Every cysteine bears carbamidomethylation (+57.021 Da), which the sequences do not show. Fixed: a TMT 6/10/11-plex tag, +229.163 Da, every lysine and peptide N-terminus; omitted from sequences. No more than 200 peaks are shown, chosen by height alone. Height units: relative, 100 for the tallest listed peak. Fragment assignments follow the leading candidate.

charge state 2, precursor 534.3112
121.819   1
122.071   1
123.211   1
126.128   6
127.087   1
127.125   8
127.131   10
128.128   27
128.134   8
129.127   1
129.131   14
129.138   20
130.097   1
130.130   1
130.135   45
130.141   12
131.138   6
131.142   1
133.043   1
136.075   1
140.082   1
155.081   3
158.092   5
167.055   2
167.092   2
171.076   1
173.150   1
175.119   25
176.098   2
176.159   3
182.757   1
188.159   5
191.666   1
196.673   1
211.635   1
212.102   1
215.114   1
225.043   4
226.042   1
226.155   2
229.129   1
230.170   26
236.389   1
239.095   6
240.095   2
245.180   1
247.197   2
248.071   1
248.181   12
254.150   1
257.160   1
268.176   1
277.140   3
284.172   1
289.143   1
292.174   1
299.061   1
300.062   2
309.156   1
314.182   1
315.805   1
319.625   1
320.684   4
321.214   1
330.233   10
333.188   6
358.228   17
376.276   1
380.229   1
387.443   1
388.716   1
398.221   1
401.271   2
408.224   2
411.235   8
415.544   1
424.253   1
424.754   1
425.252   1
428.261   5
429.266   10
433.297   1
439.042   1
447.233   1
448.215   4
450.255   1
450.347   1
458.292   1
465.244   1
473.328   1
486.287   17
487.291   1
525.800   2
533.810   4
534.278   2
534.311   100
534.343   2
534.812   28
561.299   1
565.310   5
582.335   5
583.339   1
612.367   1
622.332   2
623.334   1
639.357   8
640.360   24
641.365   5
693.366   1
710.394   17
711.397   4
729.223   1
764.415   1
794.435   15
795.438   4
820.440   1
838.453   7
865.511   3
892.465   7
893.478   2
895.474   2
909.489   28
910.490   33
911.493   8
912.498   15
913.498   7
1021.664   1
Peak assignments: y1+ = 175.119; y4+ = 428.261; y6+ = 582.335; y7+ = 639.357; y8+ = 710.394; b1+ = 358.228; b2+ = 429.266; b3+ = 486.287; b5+ = 640.360; b7+ = 794.435; y1-NH3+ = 158.092; y2-NH3+ = 257.160; y3-NH3+ = 314.182; y4-NH3+ = 411.235; y6-NH3+ = 565.310; y7-NH3+ = 622.332; y8-NH3+ = 693.366; a1+ = 330.233; a2+ = 401.271; a3+ = 458.292; a5+ = 612.367; p-NH3++ = 525.800; p++ = 534.311; internal GP-CO = 127.087; internal GP = 155.081; internal GPG = 212.102; internal PGV = 254.150; internal GPGP = 309.156; internal PGPGV = 408.224; intact tag = 230.170; reporter ion = 126.128; reporter ion = 127.125; reporter ion = 127.131; reporter ion = 128.128; reporter ion = 128.134; reporter ion = 129.127; reporter ion = 129.131; reporter ion = 129.138; reporter ion = 130.130; reporter ion = 130.135; reporter ion = 130.141; reporter ion = 131.138; reporter ion = 131.142; b3+ M+1 = 487.291; p++ M+1 = 534.812; y6+ M+1 = 583.339; y7-NH3+ M+1 = 623.334; b5+ M+1 = 641.365; y8+ M+1 = 711.397; b7+ M+1 = 795.438
Peptide call: QAGPGPGVR (confidence 0.99)
Precursor mass error: -0.7 ppm
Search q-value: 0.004
From protein: Wolframin (WFS1, O76024)
Protein positions: 47-55
Taxon: Homo sapiens
Precursor neutral mass: 1066.608 Da
Specificity: one end was not made by the enzyme
Order not shown by the fragments: P4-G5, P6-G7

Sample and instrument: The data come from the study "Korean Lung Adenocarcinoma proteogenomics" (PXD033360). The origin of the sample is Homo sapiens. Sample conditions: material: lung tissue; clinical group: never-smoker lung adenocarcinoma without EGFR or ALK alteration; extract: tryptic peptides, high-pH reversed-phase fraction, global proteome; fraction: 1. Protease for the digest: trypsin. Fragment spectra were generated by HCD and measured on Q Exactive.